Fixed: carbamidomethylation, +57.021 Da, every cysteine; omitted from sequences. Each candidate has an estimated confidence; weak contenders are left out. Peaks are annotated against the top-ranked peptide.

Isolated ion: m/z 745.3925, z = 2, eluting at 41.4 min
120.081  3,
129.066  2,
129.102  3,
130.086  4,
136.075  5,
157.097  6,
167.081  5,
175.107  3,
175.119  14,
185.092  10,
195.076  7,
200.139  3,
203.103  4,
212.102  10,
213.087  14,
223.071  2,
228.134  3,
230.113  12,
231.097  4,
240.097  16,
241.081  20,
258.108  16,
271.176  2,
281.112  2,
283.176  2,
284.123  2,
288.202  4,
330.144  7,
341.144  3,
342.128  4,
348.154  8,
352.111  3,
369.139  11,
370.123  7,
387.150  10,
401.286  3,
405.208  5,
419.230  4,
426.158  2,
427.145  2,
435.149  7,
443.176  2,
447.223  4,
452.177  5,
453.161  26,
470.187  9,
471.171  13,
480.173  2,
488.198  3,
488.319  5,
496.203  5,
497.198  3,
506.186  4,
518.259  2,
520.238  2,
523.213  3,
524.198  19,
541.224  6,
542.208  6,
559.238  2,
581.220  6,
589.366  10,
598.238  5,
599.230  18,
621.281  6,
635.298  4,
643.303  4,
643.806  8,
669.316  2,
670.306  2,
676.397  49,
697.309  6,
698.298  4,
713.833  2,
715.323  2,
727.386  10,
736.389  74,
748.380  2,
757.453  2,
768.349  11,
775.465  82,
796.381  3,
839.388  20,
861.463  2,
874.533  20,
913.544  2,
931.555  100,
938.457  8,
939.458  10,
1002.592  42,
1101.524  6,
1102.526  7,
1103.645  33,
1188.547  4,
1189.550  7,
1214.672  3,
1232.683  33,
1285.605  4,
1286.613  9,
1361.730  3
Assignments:
y1 +R	175.119
y2 +I	288.202
y3 +L	401.286
y4 +S	488.319
y5 +T	589.366
y6 +S	676.397
y7 +V	775.465
y8 +V	874.533
y9 +G	931.555
y10 +A	1002.592
y11 +T	1103.645
y12 +E	1232.683
y13 +E	1361.730
b2 +QE	258.108
b3 +E	387.150
b4 +T	488.198
b5 +A	559.238
b7 +GV	715.323
y2-NH3	271.176
y7-H2O	757.453
y9-H2O	913.544
y12-H2O	1214.672
b2-H2O	240.097
b2-NH3	241.081
b3-H2O	369.139
b3-NH3	370.123
b4-H2O	470.187
b4-NH3	471.171
b5-H2O	541.224
b5-NH3	542.208
b6-NH3	599.230
b7-H2O	697.309
b7-NH3	698.298
b8-H2O	796.381
a2	230.113
precursor-H2O^2+	736.389
internal AG	129.066
internal GV-CO	129.102
internal GV	157.097
internal ET-CO	203.103
internal ET-H2O	213.087
internal AGV	228.134
internal ET	231.097
Candidate: QEETAGVVSTSLIR
Confidence: 99%
Monoisotopic mass: 1488.7784 Da; Mass error: -5.3 ppm; Explained intensity: 68%; Bonds covered: 13 of 13; Organism: Homo sapiens; Measured neutral mass: 1488.770 Da; Order not fixed by the main ion series: none

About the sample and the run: Sample from Homo sapiens. MS2 fragmentation method: HCD.